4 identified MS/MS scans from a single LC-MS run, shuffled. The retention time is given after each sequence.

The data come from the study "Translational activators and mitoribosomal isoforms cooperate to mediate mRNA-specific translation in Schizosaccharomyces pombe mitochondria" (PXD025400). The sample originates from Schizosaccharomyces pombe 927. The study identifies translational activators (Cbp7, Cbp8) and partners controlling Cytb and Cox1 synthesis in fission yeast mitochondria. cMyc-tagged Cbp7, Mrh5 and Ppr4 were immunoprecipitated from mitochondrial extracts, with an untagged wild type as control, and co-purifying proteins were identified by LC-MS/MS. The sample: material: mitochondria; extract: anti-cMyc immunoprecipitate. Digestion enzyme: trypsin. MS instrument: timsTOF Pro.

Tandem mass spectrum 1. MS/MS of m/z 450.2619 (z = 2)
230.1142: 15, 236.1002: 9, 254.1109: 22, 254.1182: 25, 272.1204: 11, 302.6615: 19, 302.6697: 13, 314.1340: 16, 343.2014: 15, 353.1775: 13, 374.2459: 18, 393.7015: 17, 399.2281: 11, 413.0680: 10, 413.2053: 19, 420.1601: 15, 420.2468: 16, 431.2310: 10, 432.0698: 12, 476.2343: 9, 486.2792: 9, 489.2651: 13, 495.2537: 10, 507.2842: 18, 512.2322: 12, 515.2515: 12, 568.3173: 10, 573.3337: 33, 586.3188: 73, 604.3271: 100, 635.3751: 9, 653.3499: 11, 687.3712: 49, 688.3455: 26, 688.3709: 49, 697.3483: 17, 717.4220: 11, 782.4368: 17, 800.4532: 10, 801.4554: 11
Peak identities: 314.1340 [int. TPD] | 374.2459 [y4] | 489.2651 [y5] | 568.3173 [y6-H2O] | 586.3188 [y6] | 687.3712 [y7] | 782.4368 [y8-H2O] | 800.4532 [y8]
Suggested sequence: VLTPDLGGK
Confidence: secure
Retention time: 50.0 min

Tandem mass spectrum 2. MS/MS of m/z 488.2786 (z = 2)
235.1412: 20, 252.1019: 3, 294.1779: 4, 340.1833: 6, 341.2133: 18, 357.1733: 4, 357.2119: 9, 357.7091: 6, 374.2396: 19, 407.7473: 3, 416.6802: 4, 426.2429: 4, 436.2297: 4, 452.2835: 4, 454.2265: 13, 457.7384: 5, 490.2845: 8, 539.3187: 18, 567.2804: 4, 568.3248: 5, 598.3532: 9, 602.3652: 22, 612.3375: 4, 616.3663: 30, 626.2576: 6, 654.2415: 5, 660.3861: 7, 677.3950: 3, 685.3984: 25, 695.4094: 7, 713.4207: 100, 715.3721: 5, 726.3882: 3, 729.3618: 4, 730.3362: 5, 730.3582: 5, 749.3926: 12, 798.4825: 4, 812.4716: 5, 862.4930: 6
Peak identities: 235.1412 [a2] | 357.2119 [y7^2] | 374.2396 [y4] | 454.2265 [int. PELGG] | 598.3532 [y6-H2O] | 616.3663 [y6] | 695.4094 [y7-H2O] | 713.4207 [y7]
Suggested sequence: YVPELGGLK
Confidence: secure
Retention time: 60.1 min

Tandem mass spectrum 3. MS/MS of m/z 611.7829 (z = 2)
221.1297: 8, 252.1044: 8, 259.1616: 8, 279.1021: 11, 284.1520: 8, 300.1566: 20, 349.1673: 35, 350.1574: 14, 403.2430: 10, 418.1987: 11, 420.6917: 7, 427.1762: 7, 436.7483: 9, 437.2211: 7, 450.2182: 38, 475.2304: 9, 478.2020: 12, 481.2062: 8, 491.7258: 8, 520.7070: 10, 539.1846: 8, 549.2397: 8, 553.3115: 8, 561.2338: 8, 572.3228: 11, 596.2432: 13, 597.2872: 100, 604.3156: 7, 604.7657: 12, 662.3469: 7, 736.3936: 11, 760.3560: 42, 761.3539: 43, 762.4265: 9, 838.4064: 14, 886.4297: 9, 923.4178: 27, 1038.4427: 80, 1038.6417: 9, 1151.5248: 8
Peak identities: 300.1566 [b3] | 349.1673 [y3] | 450.2182 [y4] | 597.2872 [y5] | 760.3560 [y6] | 923.4178 [y7] | 1038.4427 [y8] | 1151.5248 [y9]
Suggested sequence: ALDYYFTSDK
Confidence: secure
Retention time: 62.0 min

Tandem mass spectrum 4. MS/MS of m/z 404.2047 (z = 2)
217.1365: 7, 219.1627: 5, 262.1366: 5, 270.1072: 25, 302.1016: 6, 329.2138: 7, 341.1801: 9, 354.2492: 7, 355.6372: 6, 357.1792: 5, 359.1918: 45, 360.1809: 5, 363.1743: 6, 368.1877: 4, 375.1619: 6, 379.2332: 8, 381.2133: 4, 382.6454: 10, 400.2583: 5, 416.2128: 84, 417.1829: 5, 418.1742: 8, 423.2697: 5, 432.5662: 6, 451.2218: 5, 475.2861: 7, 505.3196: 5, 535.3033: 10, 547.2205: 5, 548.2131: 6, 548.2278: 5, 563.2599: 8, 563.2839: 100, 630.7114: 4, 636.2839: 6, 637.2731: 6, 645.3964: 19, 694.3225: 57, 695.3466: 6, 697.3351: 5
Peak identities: 217.1365 [a2] | 262.1366 [y2] | 270.1072 [int. GPD] | 341.1801 [y3-H2O] | 359.1918 [y3] | 416.2128 [y4] | 563.2839 [y5] | 694.3225 [y6]
Suggested sequence: IMFGPDK
Confidence: secure
Retention time: 48.9 min